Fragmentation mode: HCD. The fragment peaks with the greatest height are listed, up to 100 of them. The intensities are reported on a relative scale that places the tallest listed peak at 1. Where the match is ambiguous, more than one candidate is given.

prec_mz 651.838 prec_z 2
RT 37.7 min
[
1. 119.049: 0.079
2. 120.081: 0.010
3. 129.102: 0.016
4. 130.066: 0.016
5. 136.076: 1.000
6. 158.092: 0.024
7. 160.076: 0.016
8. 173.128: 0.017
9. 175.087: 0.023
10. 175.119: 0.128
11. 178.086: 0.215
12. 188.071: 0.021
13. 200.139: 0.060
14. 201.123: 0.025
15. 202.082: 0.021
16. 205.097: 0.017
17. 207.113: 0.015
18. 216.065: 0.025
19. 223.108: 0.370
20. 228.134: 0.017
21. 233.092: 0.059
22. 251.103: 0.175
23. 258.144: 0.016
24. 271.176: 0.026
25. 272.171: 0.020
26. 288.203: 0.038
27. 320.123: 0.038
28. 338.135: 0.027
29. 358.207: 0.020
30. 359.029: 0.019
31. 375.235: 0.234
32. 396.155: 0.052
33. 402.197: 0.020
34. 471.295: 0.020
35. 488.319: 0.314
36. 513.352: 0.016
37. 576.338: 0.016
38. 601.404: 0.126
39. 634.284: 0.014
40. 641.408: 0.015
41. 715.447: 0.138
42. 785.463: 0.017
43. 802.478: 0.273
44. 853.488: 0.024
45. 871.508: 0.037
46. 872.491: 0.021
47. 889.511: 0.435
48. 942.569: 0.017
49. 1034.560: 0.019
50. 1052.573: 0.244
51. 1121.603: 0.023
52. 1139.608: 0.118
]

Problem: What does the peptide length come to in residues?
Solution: A total of 11 residues.

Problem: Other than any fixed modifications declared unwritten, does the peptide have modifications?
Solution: None to report.

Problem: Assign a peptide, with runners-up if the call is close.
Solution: YSYSSNILSIR
Probability: 0.99

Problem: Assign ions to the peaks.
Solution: y1 (175.119); y2 (288.203); y3 (375.235); y4 (488.319); y5 (601.404); y6 (715.447); y7 (802.478); y8 (889.511); y9 (1052.573); y10 (1139.608); b2 (251.103); y1-NH3 (158.092); y2-NH3 (271.176); y3-NH3 (358.207); y4-NH3 (471.295); y8-H2O (871.508); y8-NH3 (872.491); y9-H2O (1034.560); y10-H2O (1121.603); b2-H2O (233.092); b3-H2O (396.155); a2 (223.108); int LS-CO (173.128); int NI-CO (200.139); int LS (201.123); int SN (202.082); int NI (228.134); int SYS-H2O (320.123); int SYS (338.135); int SSNI (402.197); immonium Y (136.076)